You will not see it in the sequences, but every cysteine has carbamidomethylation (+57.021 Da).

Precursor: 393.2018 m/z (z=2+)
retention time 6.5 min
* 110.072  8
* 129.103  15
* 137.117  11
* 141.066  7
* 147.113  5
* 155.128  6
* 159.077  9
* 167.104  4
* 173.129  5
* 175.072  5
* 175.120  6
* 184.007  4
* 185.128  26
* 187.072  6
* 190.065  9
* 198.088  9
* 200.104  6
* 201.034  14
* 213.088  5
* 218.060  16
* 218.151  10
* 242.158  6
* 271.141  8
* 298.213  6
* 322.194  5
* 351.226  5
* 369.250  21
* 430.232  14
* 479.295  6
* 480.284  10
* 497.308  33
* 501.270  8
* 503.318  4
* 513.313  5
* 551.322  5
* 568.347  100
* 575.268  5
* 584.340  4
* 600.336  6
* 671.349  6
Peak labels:
y1 +R[Label:13C(6)15N(4)]	185.128
y2 +L	298.213
y3 +A	369.250
y4 +Q	497.308
y5 +A	568.347
b2 +GC	218.060
y4-H2O	479.295
y4-NH3	480.284
y5-NH3	551.322
a2	190.065
internal AQ	200.104
internal AQA	271.141
Proposed sequence: GCAQALR[Label:13C(6)15N(4)]
Est. probability: 99%
Could also be: none close
Molecular formula: C24[13C]6H54N8[15N]4O10S; Calculated monoisotopic mass: 784.3889 Da; Error: +0.2 ppm; Cleavages seen: 5 of 6; Stretches of unproven order: G1-C2

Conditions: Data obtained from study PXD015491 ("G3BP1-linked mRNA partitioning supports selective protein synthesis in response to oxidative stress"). The sample analysed here came from Homo sapiens. Sample conditions: strain: PC-3; material: cells; extract: streptavidin pull-down of APEX-biotinylated proteins; silac mix: light empty-vector APEX control and heavy APEX-G3BP1. Enzyme used for proteolysis: trypsin. Precursors were fragmented using HCD; instrument: Orbitrap Fusion Lumos.